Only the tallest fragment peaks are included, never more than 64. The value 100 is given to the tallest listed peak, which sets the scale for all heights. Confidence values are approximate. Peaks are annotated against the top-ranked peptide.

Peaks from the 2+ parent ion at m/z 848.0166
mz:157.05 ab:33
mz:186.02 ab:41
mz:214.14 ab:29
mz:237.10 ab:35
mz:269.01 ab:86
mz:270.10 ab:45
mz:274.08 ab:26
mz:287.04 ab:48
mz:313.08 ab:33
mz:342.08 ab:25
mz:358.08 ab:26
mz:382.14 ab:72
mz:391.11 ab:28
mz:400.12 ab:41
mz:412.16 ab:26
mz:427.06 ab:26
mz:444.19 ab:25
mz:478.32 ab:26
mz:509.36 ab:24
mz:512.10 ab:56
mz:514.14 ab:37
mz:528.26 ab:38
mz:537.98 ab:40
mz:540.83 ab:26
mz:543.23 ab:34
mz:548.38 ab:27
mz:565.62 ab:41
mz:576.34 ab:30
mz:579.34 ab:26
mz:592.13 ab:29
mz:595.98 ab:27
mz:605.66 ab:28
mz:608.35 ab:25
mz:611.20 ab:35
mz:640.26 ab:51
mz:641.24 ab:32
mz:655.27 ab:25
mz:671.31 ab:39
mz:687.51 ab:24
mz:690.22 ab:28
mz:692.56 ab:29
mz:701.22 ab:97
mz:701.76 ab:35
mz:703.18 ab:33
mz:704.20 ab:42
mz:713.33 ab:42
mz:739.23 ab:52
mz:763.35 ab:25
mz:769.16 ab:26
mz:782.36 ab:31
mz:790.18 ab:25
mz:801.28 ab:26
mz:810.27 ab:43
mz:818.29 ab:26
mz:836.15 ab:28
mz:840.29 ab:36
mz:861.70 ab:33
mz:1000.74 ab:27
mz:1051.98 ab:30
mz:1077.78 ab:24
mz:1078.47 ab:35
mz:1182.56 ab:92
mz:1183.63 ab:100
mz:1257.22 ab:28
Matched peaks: 186.02 is b2, 269.01 is b3-H2O, 287.04 is b3, 382.14 is b4-H2O, 400.12 is b4, 444.19 is y4, 543.23 is y5 or y10++, 592.13 is y11++ or b6-H2O, 671.31 is y6, 763.35 is b8-NH3, 1182.56 is y11
Putative IDs:
* NATIIPLGMLQVALLK, probability 90%
Modifications: none | Elemental formula: C78H139N19O20S | Calculated mass: 1694.0164 Da | Mass error: +1.3 ppm | Source protein: Phosphoenolpyruvate carboxylase (ppc, Q117S5) | Location: 982-997 | Taxon: Trichodesmium erythraeum | Neutral mass: 1694.019 Da | Residues the ladder does not order: N1-A2, P6-L10, Q11-V12, A13-K16

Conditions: Origin (species): Trichodesmium erythraeum IMS101. Conditions of this sample: strain: IMS101. Proteolytic enzyme: trypsin. MS used: Orbitrap Fusion. Fragment m/z values are accurate only to about 0.5.